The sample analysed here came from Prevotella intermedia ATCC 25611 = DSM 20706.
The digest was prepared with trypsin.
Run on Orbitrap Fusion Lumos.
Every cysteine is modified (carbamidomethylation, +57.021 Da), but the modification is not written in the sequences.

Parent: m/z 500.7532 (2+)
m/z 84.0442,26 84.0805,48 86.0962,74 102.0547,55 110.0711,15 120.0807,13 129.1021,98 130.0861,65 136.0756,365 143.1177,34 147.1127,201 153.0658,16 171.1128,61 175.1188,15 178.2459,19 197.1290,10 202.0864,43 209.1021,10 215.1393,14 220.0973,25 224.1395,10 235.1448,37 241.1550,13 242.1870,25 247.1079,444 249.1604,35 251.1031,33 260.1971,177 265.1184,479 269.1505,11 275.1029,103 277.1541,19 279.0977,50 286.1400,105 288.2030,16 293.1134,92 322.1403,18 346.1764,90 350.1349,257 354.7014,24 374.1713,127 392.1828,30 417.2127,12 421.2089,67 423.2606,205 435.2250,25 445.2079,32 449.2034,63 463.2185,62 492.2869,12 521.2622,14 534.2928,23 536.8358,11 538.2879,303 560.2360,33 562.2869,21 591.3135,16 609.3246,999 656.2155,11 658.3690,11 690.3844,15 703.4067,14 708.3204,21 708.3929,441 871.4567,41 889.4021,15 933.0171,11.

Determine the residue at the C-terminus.
K = lysine.

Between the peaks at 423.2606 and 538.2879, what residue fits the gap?
Gap of 115.0273 observed, consistent with residue mass 115.0269 for aspartate (D).

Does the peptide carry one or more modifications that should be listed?
The answer is no.

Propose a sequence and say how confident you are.
1. EYVADYLK [almost certain]

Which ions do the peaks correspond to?
y1 = 147.1127, y2 = 260.1971, y3 = 423.2606, y4 = 538.2879, y5 = 609.3246, y6 = 708.3929, y6^2 = 354.7014, y7 = 871.4567, b2 = 293.1134, b3 = 392.1828, b4 = 463.2185, y1-H2O = 129.1021, y1-NH3 = 130.0861, y2-H2O = 242.1870, y4-NH3 = 521.2622, y5-H2O = 591.3135, y6-H2O = 690.3844, b2-H2O = 275.1029, b3-H2O = 374.1713, b4-H2O = 445.2079, b5-H2O = 560.2360, a1 = 102.0547, a2 = 265.1184, a4 = 435.2250, internal VA-CO = 143.1177, internal VA = 171.1128, internal YL-CO = 249.1604, internal DY-CO = 251.1031, internal YL = 277.1541, internal DY = 279.0977, internal VAD = 286.1400, internal ADY = 350.1349, internal YVAD = 449.2034, Imm-E-H2O = 84.0442, Imm-K-NH3 = 84.0805, Imm-L/I = 86.0962, Imm-Y = 136.0756

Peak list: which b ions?
b2, b3 and b4.

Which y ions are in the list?
y1, y2, y3, y4, y5, y6 and y7.